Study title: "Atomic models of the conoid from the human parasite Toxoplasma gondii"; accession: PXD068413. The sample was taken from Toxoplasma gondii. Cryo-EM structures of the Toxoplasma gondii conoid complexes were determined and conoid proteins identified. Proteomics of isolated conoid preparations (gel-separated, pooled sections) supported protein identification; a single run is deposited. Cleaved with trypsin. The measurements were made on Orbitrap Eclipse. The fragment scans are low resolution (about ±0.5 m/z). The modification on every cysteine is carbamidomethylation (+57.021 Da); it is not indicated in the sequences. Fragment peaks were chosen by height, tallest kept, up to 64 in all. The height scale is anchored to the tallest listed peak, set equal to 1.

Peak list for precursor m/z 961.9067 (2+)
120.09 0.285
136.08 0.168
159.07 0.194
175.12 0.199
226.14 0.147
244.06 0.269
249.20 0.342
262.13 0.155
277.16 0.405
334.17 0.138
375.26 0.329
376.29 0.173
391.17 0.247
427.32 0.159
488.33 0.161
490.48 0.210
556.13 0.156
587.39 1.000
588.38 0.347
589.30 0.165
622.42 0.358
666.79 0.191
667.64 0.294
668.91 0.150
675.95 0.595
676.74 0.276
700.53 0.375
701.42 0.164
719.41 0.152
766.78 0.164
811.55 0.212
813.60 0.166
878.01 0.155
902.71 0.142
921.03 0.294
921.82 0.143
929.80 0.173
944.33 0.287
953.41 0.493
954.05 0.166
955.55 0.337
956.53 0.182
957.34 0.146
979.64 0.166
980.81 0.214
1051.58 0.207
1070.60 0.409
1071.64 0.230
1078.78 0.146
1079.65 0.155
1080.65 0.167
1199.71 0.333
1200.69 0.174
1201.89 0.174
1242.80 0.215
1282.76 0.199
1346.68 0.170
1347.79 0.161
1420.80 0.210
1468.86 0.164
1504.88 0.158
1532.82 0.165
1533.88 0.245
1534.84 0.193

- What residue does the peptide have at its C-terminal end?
  Arginine (R)

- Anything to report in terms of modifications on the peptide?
  Yes, list oxidation on M5.

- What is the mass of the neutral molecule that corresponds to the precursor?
  With 1.00728 as the proton mass, (m/z − 1.00728) × 2 = 1921.799 Da.

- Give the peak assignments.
  y1+ +R (175.12), y2+ +S (262.13), y3+ +L (375.26), y4+ +I (488.33), y6+ +CY (811.55), y8+ +GS (955.55), y9+ +D (1070.60), y10+ +E (1199.71), y11+ +M[+15.9949] (1346.68), y12+ +W (1532.82), b2+ +QD (244.06), b3+ +F (391.17), b2-H2O+ (226.14), immonium F (120.09), immonium Y (136.08), immonium W (159.07), y8+ isotope (956.53), y9+ isotope (1071.64), y10+ isotope (1200.69), y11+ isotope (1347.79)

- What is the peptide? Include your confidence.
  QDFWM[+15.9949]EDGSCYILSR
ID confidence: almost certain

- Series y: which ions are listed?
  y1, y2, y3, y4, y6, y8, y9, y10, y11 and y12.

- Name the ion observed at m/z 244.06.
  The peak at m/z 244.06 is assigned to b2+, which represents the first 2 residues (QD), charge 1+.

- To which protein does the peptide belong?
  Dense granule protein GRA12 (TGME49_275860, S8GJ92), residues 277 to 291.

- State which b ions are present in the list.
  b2 and b3.